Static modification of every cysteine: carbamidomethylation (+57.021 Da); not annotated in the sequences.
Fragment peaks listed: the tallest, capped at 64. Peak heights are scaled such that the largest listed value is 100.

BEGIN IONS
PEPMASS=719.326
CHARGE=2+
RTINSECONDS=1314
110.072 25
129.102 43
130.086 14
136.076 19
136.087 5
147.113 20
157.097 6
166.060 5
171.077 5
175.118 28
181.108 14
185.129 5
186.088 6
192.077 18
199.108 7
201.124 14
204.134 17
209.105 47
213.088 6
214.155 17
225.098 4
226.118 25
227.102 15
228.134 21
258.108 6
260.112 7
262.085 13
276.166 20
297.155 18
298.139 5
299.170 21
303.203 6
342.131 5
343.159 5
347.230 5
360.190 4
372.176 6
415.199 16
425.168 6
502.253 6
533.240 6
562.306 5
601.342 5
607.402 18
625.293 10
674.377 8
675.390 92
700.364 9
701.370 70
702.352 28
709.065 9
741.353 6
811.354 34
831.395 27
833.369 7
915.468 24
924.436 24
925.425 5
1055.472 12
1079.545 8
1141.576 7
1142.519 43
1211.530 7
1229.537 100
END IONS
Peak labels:
175.118: y1
276.166: y2
625.293: y5
811.354: y7
924.436: y8
1055.472: y9
1142.519: y10
1229.537: y11
209.105: b2
1211.530: y11-18
181.108: a2
110.072: Imm-H
136.076: Imm-Y
Peptide call: AHSSMLGEGYETR (99%)
Formula: C59H92N18O22S
Theoretical neutral mass: 1436.6354 Da
Matched intensity: 35%
Cleavages seen: 8 of 12
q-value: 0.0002
From protein: Phosphoglycerate kinase (411576, A0A7M7R8E3)
Measured neutral mass: 1436.637 Da

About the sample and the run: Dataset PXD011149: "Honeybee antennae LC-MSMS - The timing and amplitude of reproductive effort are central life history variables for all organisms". The analysed material came from Apis mellifera. The protein sample was treated with trypsin for digestion. Source instrument: Q Exactive.